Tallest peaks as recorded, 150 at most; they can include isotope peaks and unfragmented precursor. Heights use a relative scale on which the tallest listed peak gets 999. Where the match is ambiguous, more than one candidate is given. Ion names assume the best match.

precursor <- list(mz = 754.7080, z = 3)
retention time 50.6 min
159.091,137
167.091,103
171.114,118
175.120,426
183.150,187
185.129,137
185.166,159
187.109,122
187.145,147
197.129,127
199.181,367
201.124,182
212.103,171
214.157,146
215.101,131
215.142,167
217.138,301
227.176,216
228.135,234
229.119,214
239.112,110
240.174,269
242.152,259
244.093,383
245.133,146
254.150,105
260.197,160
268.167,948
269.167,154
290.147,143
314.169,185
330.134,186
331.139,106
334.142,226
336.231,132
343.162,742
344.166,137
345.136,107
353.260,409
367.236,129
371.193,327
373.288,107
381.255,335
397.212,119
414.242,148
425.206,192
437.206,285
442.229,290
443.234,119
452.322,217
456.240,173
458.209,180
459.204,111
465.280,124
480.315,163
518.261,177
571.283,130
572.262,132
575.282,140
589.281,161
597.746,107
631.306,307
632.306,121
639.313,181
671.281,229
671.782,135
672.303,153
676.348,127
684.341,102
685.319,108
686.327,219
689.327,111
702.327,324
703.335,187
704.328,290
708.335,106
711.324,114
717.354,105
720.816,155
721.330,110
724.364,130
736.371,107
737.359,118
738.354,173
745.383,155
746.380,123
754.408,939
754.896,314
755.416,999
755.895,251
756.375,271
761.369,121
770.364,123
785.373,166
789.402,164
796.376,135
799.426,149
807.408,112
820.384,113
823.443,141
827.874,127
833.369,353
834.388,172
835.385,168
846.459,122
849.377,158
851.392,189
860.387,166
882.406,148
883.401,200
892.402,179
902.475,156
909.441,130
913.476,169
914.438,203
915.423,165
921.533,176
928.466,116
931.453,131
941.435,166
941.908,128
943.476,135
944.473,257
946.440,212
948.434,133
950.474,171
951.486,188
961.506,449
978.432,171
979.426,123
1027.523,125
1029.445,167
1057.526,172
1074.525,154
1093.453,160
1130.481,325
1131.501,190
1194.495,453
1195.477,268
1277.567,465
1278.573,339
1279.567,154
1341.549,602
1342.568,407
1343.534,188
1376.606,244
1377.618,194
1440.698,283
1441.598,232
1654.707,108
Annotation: 175.12 y1+; 240.17 a3+; 268.17 b3+; 290.15 y2+; 343.16 y5-NH3++; 381.26 b4+; 437.21 y3+; 442.23 internal VQDV; 443.23 internal VQDV iso1; 452.32 a5+; 480.32 b5+; 597.75 y9++; 631.31 y4+; 632.31 y4+ iso1; 671.28 y10++; 671.78 y10++ iso1; 685.32 y5-NH3+; 702.33 y5+; 703.34 y5+ iso1; 720.82 y11++; 738.35 y12-CH4SO++; 770.36 y12++; 785.37 y6-CH4SO+; 827.87 y13++; 849.38 y6+; 921.53 b9+; 941.44 y15++; 978.43 y7+; 1029.45 y8-CH4SO+; 1093.45 y8+; 1194.50 y9+; 1277.57 y10-CH4SO+; 1278.57 y10-CH4SO+ iso1; 1279.57 y10-CH4SO+ iso2; 1341.55 y10+; 1654.71 y13+
Hits:
1) GPLLVQDVVFTDEM(ox)AH(cam)FDR | good, 85%
2) anything else | speculative, 15%
Mods: oxidation on M14 and carbamidomethylation on H16
Formula: C100H152N26O32S
Monoisotopic mass: 2261.0787 Da
Intensity explained: 30%
Cleavages seen: 16 of 18
Precursor neutral mass: 2261.102 Da
Order taken from the database: G1-L3

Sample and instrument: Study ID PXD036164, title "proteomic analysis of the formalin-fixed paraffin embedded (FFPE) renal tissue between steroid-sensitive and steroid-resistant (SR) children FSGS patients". Taxon: Homo sapiens. Conditions of this sample: material: kidney biopsy, formalin-fixed paraffin-embedded; clinical group: focal segmental glomerulosclerosis (children). Protein cleavage by trypsin. The instrument in this experiment was Q Exactive HF; ions were fragmented by HCD.